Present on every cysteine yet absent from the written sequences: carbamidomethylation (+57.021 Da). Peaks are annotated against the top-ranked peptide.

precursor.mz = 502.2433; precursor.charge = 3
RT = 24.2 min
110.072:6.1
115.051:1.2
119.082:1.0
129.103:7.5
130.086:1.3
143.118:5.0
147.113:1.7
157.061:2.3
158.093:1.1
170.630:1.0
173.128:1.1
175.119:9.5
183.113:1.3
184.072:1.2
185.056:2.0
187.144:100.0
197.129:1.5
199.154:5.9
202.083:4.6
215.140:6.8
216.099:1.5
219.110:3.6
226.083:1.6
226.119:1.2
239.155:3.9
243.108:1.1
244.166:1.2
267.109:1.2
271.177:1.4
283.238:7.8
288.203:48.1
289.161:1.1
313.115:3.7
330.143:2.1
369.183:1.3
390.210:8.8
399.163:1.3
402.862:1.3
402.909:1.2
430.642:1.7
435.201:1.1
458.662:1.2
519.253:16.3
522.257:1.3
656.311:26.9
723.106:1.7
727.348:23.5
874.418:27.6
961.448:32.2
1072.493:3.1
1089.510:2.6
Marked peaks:
imm. H 110.07
y1-NH3 158.09
y1 175.12
internal SN-H2O 184.07
a2 187.14
b2-H2O 197.13
internal SN 202.08
b2 215.14
internal QS 216.10
internal NQ 243.11
internal HE 267.11
y2 289.16
internal SNQ 330.14
y3 390.21
y4 519.25
y5 656.31
y6 727.35
y7 874.42
y8 961.45
y9 1089.51
Leading candidate: TISNQSFAHETNR
Confidence in the match: confident
Modifications: none | Formula: C62H97N21O23 | Precursor error: +1.0 ppm | Explained intensity: 70% | Organism: Schistosoma mansoni | Precursor neutral mass: 1503.708 Da

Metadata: Origin (species): Schistosoma mansoni. The sample: material: esophageal fragment; time: adult, 45 days after mouse infection. Digestion protease: trypsin.